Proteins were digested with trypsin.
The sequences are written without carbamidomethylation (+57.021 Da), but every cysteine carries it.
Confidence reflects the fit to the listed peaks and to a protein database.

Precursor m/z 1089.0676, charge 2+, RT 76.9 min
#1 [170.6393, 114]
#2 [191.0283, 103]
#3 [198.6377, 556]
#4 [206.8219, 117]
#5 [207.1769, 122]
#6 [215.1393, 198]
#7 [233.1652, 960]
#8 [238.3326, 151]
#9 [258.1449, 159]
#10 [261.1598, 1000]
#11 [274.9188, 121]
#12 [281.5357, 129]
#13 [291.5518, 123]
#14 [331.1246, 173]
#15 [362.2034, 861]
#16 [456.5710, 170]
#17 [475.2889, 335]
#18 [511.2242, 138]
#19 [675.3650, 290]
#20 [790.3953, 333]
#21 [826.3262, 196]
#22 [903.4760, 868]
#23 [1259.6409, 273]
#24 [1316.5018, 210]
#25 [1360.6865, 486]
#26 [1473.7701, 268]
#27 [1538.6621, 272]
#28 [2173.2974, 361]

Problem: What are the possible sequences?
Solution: IFITNDLTEQVLDEAISQK - almost certain

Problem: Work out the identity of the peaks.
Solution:
| m/z | ion |
|---|---|
| 215.14 | internal IT |
| 233.17 | a2 |
| 258.14 | y2-NH3 |
| 261.16 | b2 |
| 331.12 | internal TND |
| 362.20 | y3 |
| 475.29 | b4 |
| 675.37 | y6 |
| 790.40 | y7 |
| 903.48 | y8 |
| 1259.64 | y11 |
| 1360.69 | y12 |
| 1473.77 | y13 |

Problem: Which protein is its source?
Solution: NIF3-like protein 1 (G4LY02), residues 40 to 58 (shared; other genes: 1).

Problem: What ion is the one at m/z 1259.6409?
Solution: The signal at m/z 1259.6409 corresponds to y11, namely the last 11 residues (EQVLDEAISQK), charge 1+.

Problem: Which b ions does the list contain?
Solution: b2 and b4.

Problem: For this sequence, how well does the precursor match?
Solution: Against the calculated m/z of 1089.0704, the error is -2.6 ppm.